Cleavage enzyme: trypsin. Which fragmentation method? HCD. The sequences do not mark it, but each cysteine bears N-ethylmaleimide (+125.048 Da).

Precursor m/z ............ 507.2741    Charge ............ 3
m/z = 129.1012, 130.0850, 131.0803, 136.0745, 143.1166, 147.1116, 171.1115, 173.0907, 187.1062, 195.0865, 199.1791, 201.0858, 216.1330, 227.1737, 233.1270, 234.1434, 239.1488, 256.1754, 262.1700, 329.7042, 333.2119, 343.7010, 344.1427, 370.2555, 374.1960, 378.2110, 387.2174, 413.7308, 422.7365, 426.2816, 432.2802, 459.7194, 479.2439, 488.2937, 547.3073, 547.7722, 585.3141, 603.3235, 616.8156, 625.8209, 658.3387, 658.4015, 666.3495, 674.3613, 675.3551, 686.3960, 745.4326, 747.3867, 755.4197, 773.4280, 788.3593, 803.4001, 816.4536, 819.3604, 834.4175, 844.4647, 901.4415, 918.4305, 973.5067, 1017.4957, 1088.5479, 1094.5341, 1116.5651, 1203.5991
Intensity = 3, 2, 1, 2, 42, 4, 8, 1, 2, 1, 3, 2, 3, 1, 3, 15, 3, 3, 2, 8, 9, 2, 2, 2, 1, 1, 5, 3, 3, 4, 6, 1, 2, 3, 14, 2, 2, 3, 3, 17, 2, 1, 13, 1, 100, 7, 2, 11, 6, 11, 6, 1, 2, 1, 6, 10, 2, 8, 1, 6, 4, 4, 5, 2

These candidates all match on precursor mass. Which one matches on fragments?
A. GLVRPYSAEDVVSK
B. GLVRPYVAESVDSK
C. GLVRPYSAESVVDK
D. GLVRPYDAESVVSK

A

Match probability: 99%
Explained peaks: 147.1116 is y1; 234.1434 is y2; 333.2119 is y3; 432.2802 is y4; 547.3073 is y5; 747.3867 is y7; 374.1960 is y7^2; 834.4175 is y8; 1094.5341 is y10; 547.7722 is y10^2; 625.8209 is y11^2; 675.3551 is y12^2; 171.1115 is b2; 426.2816 is b4; 262.1700 is b5^2; 686.3960 is b6; 343.7010 is b6^2; 773.4280 is b7; 387.2174 is b7^2; 844.4647 is b8; 422.7365 is b8^2; 973.5067 is b9; 129.1012 is y1-H2O; 130.0850 is y1-NH3; 216.1330 is y2-H2O; 658.3387 is y6-H2O; 616.8156 is y11-H2O^2; 666.3495 is y12-H2O^2; 755.4197 is b7-H2O; 378.2110 is b7-H2O^2; 413.7308 is b8-H2O^2; 143.1166 is a2; 658.4015 is a6; 745.4326 is a7; 173.0907 is internal-AE-CO; 187.1062 is internal-VS; 201.0858 is internal-AE; 256.1754 is internal-VR; 344.1427 is internal-EDV; 136.0745 is immonium Y